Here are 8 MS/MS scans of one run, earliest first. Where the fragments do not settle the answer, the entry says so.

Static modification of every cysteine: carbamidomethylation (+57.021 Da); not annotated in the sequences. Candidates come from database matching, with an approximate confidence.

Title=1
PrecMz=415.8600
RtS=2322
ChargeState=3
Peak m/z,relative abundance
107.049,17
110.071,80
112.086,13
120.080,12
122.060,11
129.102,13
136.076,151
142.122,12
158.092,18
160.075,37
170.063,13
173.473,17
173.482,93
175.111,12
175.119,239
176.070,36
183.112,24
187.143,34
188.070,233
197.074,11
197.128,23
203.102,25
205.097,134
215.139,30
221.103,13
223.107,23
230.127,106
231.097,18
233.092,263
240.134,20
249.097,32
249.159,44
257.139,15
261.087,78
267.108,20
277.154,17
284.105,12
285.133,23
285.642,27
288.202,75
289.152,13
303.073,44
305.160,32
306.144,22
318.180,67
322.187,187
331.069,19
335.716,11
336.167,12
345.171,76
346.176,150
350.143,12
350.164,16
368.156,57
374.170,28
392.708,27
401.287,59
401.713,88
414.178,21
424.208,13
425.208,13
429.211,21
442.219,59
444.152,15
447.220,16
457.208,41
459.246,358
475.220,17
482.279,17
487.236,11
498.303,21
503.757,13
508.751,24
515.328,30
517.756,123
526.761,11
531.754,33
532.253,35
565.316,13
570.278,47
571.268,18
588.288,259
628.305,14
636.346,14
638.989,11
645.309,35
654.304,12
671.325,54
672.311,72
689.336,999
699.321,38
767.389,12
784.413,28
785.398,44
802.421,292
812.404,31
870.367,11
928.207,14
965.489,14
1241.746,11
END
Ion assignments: y1 +R = 175.119 | y2 +F = 322.187 | y3 +H = 459.246 | y3^2+ = 230.127 | y4 +E = 588.288 | y5 +T = 689.336 | y5^2+ = 345.171 | y6 +L = 802.421 | y6^2+ = 401.713 | y7 +Y = 965.489 | b3 +IS(ph)Y = 444.152 | y1-NH3 = 158.092 | y2-NH3 = 305.160 | y3-NH3 = 442.219 | y4-H2O = 570.278 | y4-H2O^2+ = 285.642 | y5-H2O = 671.325 | y5-NH3 = 672.311 | y5-H2O^2+ = 336.167 | y6-H2O = 784.413 | y6-NH3 = 785.398 | y6-H2O^2+ = 392.708 | y8-H3PO4^2+ = 517.756 | b2-H3PO4 = 183.112 | b3-H3PO4 = 346.176 | internal-LT-CO = 187.143 | internal-LT-H2O = 197.128 | internal-TE-CO = 203.102 | internal-LT = 215.139 | internal-TE = 231.097 | internal-EH-H2O = 249.097 | internal-YL-CO = 249.159 | internal-HF-CO = 257.139 | internal-EH = 267.108 | internal-YL = 277.154 | internal-HF = 285.133 | internal-S(ph)Y-CO = 303.073 | internal-S(ph)Y = 331.069 | internal-TEH-H2O = 350.143 | internal-TEH = 368.156 | internal-EHF = 414.178 | Imm-H = 110.071 | Imm-R-NH3 = 112.086 | Imm-F = 120.080 | Imm-Y = 136.076
Best candidate: IS(ph)YLTEHFR, 99%

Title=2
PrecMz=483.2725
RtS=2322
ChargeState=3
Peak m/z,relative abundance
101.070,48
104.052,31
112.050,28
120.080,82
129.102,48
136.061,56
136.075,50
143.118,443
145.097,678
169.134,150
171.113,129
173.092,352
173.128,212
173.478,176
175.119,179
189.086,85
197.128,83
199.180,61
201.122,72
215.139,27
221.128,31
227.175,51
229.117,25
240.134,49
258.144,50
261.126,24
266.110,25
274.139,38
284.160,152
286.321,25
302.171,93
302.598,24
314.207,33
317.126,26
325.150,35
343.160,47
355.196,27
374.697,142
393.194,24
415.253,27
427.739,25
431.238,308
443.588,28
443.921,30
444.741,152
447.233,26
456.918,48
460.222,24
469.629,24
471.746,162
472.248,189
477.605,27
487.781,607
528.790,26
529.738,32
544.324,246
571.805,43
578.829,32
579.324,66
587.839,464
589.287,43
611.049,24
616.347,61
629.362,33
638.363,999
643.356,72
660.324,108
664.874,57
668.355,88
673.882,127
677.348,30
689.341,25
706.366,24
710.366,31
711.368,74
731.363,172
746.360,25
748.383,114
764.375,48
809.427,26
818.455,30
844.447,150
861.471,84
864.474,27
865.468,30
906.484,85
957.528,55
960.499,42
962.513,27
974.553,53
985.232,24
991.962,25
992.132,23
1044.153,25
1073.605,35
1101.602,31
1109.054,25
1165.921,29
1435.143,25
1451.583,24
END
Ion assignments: y1 +R = 175.119 | y3 +SM = 393.194 | y6 +AGR = 677.348 | y7 +A = 748.383 | y7^2+ = 374.697 | y8 +L = 861.471 | y8^2+ = 431.238 | y9 +I = 974.553 | y9^2+ = 487.781 | y10^2+ +I = 544.324 | y11^2+ +S = 587.839 | y12^2+ +T = 638.363 | y13^2+ +A = 673.882 | b2 +TA = 173.092 | b3 +T = 274.139 | y5-NH3 = 589.287 | y6-NH3 = 660.324 | y7-NH3 = 731.363 | y8-NH3 = 844.447 | y9-NH3 = 957.528 | y11-H2O^2+ = 578.829 | y11-NH3^2+ = 579.324 | y12-H2O^2+ = 629.362 | y13-H2O^2+ = 664.874 | b4-H2O = 343.160 | a2 = 145.097 | internal-SI-CO = 173.128 | internal-TS = 189.086 | internal-II-CO = 199.180 | internal-SI = 201.122 | internal-II = 227.175 | internal-TSI-H2O = 284.160 | internal-TSI = 302.171 | internal-SII = 314.207 | internal-TSII = 415.253 | Imm-M = 104.052
Best candidate: TATSIILAAGRSMR, 99%

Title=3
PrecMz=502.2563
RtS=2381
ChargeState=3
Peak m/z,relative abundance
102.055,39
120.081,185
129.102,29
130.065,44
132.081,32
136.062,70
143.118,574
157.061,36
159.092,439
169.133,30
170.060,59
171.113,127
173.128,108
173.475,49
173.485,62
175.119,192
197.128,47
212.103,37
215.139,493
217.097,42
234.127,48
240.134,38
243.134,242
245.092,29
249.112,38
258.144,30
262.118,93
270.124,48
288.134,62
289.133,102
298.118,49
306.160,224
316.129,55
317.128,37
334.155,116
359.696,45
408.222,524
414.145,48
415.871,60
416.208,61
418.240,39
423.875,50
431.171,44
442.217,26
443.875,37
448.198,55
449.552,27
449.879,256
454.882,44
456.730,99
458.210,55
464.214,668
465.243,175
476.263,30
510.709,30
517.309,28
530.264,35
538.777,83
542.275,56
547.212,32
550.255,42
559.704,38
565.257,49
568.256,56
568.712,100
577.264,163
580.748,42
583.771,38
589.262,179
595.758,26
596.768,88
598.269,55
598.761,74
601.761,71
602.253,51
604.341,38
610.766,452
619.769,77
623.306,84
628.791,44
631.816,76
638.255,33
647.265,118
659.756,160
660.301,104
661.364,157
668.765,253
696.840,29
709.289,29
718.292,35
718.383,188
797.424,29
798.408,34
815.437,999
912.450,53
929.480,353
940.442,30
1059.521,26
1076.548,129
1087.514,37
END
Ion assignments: y1 +R = 175.119 | y3 +KD = 418.240 | y4 +V = 517.309 | y5 +S = 604.341 | y6 +G = 661.364 | y7 +G = 718.383 | y7^2+ = 359.696 | y8 +P = 815.437 | y8^2+ = 408.222 | y9 +N = 929.480 | y9^2+ = 465.243 | y10 +F = 1076.548 | y10^2+ = 538.777 | y11^2+ +W = 631.816 | b2 +LE = 243.134 | b10 = 1087.514 | y8-H2O = 797.424 | y8-NH3 = 798.408 | y9-NH3 = 912.450 | y9-NH3^2+ = 456.730 | y10-NH3 = 1059.521 | y10-NH3^2+ = 530.264 | y11-NH3^2+ = 623.306 | a2 = 215.139 | internal-NP = 212.103 | internal-FN = 262.118 | internal-EW-CO = 288.134 | internal-EW-H2O = 298.118 | internal-WF-CO = 306.160 | internal-EW = 316.129 | internal-WF = 334.155 | internal-WFN = 448.198 | Imm-E = 102.055 | Imm-F = 120.081 | Imm-W = 159.092
Best candidate: LEWFNPGGSVKDR, 99%

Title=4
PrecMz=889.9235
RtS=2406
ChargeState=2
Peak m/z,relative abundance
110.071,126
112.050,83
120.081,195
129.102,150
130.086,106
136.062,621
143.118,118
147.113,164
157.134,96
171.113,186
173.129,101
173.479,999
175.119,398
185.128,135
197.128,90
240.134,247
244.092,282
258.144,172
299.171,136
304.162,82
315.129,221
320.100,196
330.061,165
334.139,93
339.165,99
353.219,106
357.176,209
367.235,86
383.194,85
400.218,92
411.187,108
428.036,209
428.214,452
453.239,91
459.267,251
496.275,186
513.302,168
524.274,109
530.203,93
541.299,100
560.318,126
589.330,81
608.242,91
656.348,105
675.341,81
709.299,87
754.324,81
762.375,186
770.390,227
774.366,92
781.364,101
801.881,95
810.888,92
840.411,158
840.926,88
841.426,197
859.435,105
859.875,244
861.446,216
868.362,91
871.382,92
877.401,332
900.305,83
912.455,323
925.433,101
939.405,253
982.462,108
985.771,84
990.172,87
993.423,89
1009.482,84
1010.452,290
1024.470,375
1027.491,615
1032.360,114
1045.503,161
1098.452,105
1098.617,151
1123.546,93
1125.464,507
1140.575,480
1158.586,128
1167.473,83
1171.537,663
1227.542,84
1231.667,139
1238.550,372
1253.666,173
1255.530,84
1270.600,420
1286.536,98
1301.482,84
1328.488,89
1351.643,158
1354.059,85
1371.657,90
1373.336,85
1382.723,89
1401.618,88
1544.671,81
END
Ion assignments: y1 +R = 175.119 | y5 = 459.267 | y7 +NT(ph) = 754.324 | y8 +N = 868.362 | y9 +A = 939.405 | y11 +DA = 1125.464 | y12 +L = 1238.550 | y13 +L = 1351.643 | b2 +LA = 185.128 | b3 +N = 299.171 | b4 +E = 428.214 | b5 +L = 541.299 | y7-H3PO4 = 656.348 | y8-H3PO4 = 770.390 | y9-H3PO4 = 841.426 | y10-NH3 = 993.423 | y11-H3PO4 = 1027.491 | y12-H3PO4 = 1140.575 | y13-H3PO4 = 1253.666 | b4-NH3 = 411.187 | b5-NH3 = 524.274 | a2 = 157.134 | a4 = 400.218 | a5 = 513.302 | internal-ANE = 315.129 | internal-NEL-H2O = 339.165 | internal-NEL = 357.176
Best candidate: LANELLDAANNT(ph)GGAVR, 99%

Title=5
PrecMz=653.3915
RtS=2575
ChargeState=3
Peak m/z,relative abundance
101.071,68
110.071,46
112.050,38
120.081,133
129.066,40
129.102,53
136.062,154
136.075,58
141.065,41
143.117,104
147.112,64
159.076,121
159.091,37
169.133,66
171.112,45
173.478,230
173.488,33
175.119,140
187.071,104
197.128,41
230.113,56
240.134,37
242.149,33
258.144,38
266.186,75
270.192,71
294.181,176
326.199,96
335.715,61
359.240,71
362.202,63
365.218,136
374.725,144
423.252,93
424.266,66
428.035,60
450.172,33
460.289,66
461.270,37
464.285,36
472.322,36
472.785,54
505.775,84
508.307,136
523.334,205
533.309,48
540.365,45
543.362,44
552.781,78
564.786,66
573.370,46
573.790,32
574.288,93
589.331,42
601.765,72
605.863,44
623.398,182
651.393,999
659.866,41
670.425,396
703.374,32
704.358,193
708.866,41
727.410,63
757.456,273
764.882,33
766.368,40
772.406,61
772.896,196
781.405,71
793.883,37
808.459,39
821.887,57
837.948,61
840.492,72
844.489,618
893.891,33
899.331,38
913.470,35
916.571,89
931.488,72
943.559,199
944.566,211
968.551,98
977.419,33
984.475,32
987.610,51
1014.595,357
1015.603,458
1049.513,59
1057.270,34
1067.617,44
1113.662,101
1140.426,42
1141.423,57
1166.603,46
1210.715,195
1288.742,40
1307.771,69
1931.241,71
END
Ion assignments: y1 +R = 175.119 | y4 +SVV = 460.289 | y5 +I = 573.370 | y6 +P = 670.425 | y6^2+ = 335.715 | y7 +S = 757.456 | y8 +S = 844.489 | y9 +V = 943.559 | y10 +A = 1014.595 | y11 +V = 1113.662 | y12 +P = 1210.715 | y12^2+ = 605.863 | y13 +P = 1307.771 | b2 +RI = 270.192 | b4 +PG = 424.266 | b5 +V = 523.334 | b6 +Q = 651.393 | b6^2+ = 326.199 | b7^2+ +P = 374.725 | b8^2+ +P = 423.252 | b9 +V = 944.566 | b9^2+ = 472.785 | b10 +A = 1015.603 | b10^2+ = 508.307 | b13 +VSS = 1288.742 | a6 = 623.398 | a9 = 916.571 | a10 = 987.610 | internal-VA-CO = 143.117 | internal-PV-CO = 169.133 | internal-VA = 171.112 | internal-PV = 197.128 | internal-AVS-H2O = 240.134 | internal-AVS = 258.144 | internal-PPV = 294.181 | internal-PPVA = 365.218 | internal-PPVAV = 464.285 | Imm-Q = 101.071
Best candidate: RIPGVQPPVAVSSPISVVR, 99%

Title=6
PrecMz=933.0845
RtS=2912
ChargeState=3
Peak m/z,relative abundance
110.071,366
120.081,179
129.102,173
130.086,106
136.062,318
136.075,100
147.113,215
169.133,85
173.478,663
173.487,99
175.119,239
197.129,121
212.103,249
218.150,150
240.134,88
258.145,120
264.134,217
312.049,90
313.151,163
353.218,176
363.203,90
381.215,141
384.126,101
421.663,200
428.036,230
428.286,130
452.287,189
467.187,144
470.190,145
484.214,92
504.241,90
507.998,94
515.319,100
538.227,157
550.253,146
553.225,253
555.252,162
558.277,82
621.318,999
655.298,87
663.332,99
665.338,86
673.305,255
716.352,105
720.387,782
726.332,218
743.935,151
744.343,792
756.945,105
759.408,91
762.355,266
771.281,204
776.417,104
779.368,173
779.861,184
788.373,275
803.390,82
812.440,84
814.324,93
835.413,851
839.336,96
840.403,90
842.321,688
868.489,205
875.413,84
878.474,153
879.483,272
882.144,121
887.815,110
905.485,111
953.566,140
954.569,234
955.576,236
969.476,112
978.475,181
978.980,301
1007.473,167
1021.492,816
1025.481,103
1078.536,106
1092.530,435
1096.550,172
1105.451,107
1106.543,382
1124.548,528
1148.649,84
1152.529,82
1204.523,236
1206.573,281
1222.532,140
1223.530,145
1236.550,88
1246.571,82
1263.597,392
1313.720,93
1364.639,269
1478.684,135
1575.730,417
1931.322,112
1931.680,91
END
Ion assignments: y1 +R = 175.119 | y5 = 621.318 | y6 +V = 720.387 | y7 +D = 835.413 | y8 +W = 1021.492 | y9 +A = 1092.530 | y10 +N = 1206.573 | y11 +G = 1263.597 | y12 +T = 1364.639 | y13 +N = 1478.684 | y14 +P = 1575.730 | y14^2+ = 788.373 | y18^2+ = 978.475 | b6 = 771.281 | b7 +A = 842.321 | b7^2+ = 421.663 | b8^2+ +P = 470.190 | b11 +PSV = 1222.532 | y14-H2O^2+ = 779.368 | y14-NH3^2+ = 779.861 | y18-H2O^2+ = 969.476 | b5-H3PO4 = 558.277 | b6-H3PO4 = 673.305 | b7-H3PO4 = 744.343 | b10-H3PO4 = 1025.481 | b10-H2O = 1105.451 | b10-H2O^2+ = 553.225 | b11-H3PO4 = 1124.548 | b11-H2O = 1204.523 | a7 = 814.324 | internal-VP-CO = 169.133 | internal-VP = 197.129 | internal-PN = 212.103 | internal-PNT = 313.151 | internal-PPSV = 381.215 | internal-PNTGN = 484.214 | internal-PNTGNA = 555.252 | Imm-H = 110.071 | Imm-F = 120.081 | y18^2+ isotope = 978.980 | b11 isotope = 1223.530
Best candidate: HS(ph)TIHDAPPSVPNTGNAWDVPAFMR, 70%; or HST(ph)IHDAPPSVPNTGNAWDVPAFMR, 15%
The peaks do not settle the modification site.

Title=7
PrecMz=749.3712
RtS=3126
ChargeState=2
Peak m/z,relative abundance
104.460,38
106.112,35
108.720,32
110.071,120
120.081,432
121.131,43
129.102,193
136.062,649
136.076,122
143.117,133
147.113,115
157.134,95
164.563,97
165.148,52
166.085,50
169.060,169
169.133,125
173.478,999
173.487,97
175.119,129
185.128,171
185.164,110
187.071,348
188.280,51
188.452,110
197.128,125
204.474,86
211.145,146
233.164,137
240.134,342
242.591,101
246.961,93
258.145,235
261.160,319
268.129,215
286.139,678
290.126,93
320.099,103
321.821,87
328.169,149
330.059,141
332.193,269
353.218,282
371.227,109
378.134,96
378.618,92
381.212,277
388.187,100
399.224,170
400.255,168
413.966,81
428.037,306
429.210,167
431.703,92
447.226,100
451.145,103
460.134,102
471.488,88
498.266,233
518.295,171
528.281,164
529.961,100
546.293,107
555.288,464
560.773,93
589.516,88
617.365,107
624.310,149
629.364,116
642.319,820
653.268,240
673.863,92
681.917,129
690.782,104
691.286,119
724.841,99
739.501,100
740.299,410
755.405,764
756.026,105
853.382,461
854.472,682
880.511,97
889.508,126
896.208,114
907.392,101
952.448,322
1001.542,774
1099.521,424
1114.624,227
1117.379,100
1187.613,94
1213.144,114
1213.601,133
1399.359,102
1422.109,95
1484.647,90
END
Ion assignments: y1 +K = 147.113 | y4 +GAG = 332.193 | y7 +GPS(ph) = 653.268 | y8 +S = 740.299 | y9 +L = 853.382 | y10 +V = 952.448 | y11 +F = 1099.521 | b2 +EG = 187.071 | b3 +V = 286.139 | b4 +L = 399.224 | b5 +F = 546.293 | y1-H2O = 129.102 | y6-H3PO4 = 498.266 | y7-H3PO4 = 555.288 | y8-H3PO4 = 642.319 | y9-H3PO4 = 755.405 | y10-H3PO4 = 854.472 | y11-H3PO4 = 1001.542 | y12-H3PO4 = 1114.624 | b2-H2O = 169.060 | b3-H2O = 268.129 | b4-H2O = 381.212 | b5-H2O = 528.281 | a3 = 258.145 | a4 = 371.227 | a5 = 518.295 | internal-LF-CO = 233.164 | internal-LF = 261.160 | Imm-F = 120.081
Best candidate: EGVLFVLSGPS(ph)GAGK, 99%

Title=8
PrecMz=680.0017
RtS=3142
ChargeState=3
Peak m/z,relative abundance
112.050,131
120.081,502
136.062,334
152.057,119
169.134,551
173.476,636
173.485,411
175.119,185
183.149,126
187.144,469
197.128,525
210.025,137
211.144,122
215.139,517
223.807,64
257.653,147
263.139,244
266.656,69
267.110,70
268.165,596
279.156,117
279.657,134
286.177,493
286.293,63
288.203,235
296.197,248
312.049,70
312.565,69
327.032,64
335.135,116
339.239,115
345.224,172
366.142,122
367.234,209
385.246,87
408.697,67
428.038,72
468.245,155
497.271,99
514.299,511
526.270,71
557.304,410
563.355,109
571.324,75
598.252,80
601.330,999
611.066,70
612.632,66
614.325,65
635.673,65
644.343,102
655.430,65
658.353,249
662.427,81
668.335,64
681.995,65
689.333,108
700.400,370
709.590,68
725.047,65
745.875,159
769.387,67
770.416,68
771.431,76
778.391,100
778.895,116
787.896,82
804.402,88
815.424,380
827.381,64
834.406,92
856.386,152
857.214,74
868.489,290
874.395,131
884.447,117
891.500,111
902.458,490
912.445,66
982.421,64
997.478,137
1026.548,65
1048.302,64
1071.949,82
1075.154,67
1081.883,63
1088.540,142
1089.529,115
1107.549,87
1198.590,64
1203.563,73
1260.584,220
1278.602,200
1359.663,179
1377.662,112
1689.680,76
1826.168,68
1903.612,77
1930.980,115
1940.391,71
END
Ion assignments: y1 +R = 175.119 | y2 +I = 288.203 | y4 +PE = 514.299 | y4^2+ = 257.653 | y5 +S = 601.330 | y6 +V = 700.400 | y7 +D = 815.424 | y8 +S(ph) = 982.421 | y15^2+ = 827.381 | b2 +TI = 215.139 | b3 +A = 286.177 | b4 +V = 385.246 | y4-NH3 = 497.271 | y8-H3PO4 = 884.447 | y10-H3PO4 = 1088.540 | y11-H3PO4 = 1203.563 | y12-H3PO4 = 1260.584 | y13-H3PO4 = 1359.663 | y15-H3PO4^2+ = 778.391 | b2-H2O = 197.128 | b3-H2O = 268.165 | b4-H2O = 367.234 | b6-H2O = 563.355 | b7-H2O = 662.427 | b10-H2O = 891.500 | a2 = 187.144 | internal-VPV = 296.197 | internal-PVVGD = 468.245 | Imm-F = 120.081 | y15-H3PO4^2+ isotope = 778.895
Best candidate: TIAVPVVGDGFS(ph)DVSPEIR, 98%

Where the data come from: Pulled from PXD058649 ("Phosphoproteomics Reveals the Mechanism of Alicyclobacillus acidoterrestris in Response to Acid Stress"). The analysed material came from Alicyclobacillus acidoterrestris. The study asks how the juice-spoilage bacterium Alicyclobacillus acidoterrestris responds to acid stress at the level of protein phosphorylation. Log-phase cells were moved into medium at pH 2.0, 2.5, 3.0 or 4.0 (control) for 20 or 60 minutes and analysed by quantitative phosphoproteomics. Experimental condition: material: cells; medium: AAM medium. The protease used was trypsin. Measured on Q Exactive HF (HCD).